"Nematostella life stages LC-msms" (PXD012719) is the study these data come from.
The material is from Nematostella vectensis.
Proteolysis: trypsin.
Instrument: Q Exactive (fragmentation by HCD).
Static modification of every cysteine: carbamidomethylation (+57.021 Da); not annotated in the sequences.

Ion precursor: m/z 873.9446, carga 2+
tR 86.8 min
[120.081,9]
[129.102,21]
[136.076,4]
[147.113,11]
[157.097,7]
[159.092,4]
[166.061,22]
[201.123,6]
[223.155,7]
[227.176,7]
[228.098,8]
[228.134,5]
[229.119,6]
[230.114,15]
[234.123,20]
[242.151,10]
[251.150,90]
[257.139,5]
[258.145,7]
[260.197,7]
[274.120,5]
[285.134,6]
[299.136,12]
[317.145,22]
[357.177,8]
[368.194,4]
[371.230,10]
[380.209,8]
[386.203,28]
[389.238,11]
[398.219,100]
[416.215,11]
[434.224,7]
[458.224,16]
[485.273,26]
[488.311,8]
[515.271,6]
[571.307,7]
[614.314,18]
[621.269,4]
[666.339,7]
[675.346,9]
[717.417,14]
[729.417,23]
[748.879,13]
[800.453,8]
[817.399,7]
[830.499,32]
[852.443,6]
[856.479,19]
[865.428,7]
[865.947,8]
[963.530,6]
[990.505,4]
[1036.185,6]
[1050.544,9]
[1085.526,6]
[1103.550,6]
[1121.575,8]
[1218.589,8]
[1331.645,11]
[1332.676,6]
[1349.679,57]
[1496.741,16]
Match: IHFPMASYAPVVSAEK
Estimated probability: 99%
Chemical formula: C81H123N19O22S; Theoretical neutral mass: 1745.8811 Da; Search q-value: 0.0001; Neutral mass: 1745.875 Da; Order not fixed by the main ion series: P4-M5, P10-V12, S13-E15
Peaks accounted for:
* 120.081 = F immonium
* 129.102 = y1-18
* 136.076 = Y immonium
* 147.113 = y1
* 223.155 = a2
* 251.150 = b2
* 257.139 = HF-28 internal
* 258.145 = y2-18
* 285.134 = HF internal
* 380.209 = b3-18
* 398.219 = b3
* 416.215 = y4-18
* 434.224 = y4
* 621.269 = PMASYA internal
* 666.339 = y13-18^2
* 675.346 = y13^2
* 729.417 = y7
* 748.879 = y14^2
* 800.453 = y8
* 817.399 = y15^2
* 865.428 = precursor-17^2
* 963.530 = y9
* 1050.544 = y10
* 1121.575 = y11
* 1331.645 = y13-18
* 1349.679 = y13
* 1496.741 = y14